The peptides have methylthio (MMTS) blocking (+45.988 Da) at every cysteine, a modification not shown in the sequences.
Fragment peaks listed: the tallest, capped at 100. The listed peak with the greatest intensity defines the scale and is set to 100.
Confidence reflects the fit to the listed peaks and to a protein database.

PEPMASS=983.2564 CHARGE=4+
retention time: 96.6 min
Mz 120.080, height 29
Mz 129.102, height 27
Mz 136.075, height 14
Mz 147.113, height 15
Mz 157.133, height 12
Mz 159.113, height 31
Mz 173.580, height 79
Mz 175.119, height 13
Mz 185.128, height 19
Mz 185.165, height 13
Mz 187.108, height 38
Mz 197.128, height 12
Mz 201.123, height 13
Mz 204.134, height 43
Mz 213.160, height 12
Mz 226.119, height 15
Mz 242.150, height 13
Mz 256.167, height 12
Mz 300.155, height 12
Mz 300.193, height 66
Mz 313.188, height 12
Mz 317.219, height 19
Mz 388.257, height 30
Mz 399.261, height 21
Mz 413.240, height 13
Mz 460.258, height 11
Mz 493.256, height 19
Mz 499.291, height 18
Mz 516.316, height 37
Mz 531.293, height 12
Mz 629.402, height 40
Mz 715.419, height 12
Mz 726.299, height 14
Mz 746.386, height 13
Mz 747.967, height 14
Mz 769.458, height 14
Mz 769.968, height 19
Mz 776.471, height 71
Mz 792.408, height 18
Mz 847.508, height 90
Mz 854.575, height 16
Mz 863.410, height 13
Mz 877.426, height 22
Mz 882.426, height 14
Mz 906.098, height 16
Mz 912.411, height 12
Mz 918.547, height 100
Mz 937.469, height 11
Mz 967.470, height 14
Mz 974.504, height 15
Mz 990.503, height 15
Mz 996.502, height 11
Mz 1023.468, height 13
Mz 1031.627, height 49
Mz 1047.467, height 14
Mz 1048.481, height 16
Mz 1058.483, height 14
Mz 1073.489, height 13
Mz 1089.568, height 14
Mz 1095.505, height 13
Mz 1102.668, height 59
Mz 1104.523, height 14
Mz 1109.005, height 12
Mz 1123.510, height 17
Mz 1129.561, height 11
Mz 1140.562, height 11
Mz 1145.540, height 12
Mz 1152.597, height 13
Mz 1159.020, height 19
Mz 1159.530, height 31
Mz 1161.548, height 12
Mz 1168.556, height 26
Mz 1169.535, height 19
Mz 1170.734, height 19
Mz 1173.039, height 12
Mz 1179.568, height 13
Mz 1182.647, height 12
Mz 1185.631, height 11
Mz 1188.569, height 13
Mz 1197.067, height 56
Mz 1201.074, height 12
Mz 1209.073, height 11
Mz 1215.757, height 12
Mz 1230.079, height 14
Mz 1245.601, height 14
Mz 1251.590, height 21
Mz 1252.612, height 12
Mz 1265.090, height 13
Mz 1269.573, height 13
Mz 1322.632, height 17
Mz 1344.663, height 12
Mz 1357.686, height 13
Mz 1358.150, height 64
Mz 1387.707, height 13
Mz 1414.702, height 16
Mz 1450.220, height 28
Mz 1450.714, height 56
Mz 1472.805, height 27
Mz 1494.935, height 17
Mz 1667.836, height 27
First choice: SVLVTTGFPTHFNHEPPEETDGPPGAIALAAFLQALGK (0.99)
PTMs: none
Molecular formula: C180H273N45O54
Theoretical neutral mass: 3929.0000 Da
Mass error: -0.9 ppm
Share of listed intensity explained: 59%
Backbone bonds with an ion: 20 of 37
Protein: D-glutamate cyclase, mitochondrial (Dglucy, Q8BH86)
Order taken from the database: S1-V2, T5-E15, P16-D21, P24-G25
Explained peaks: 147.113 y1; 204.134 y2; 317.219 y3; 159.113 y3^2+; 388.257 y4; 516.316 y5; 629.402 y6; 776.471 y7; 847.508 y8; 918.547 y9; 1031.627 y10; 1102.668 y11; 1215.757 y12; 769.458 y16^2+; 187.108 b2; 300.193 b3; 399.261 b4; 1667.836 b15; 1168.556 b21^2+; 1197.067 b22^2+; 1245.601 b23^2+; 1322.632 b25^2+; 1358.150 b26^2+; 1414.702 b27^2+; 1450.220 b28^2+; 129.102 y1-H2O; 499.291 y5-NH3; 1159.530 b21-H2O^2+; 1188.569 b22-NH3^2+; 157.133 internal-AI-CO; 185.128 internal-AI; 185.165 internal-VL-CO; 201.123 internal-VT; 213.160 internal-VL; 226.119 internal-PGA; 242.150 internal-LQ; 256.167 internal-AIA; 313.188 internal-LQA; 460.258 internal-AFLQ; 120.080 imm. F; 1450.714 b28^2+ isotope

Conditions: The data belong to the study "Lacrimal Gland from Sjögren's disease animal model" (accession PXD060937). Organism of origin: Mus musculus. Digestion protease: trypsin. Instrument: Orbitrap Fusion ETD (fragmentation by HCD).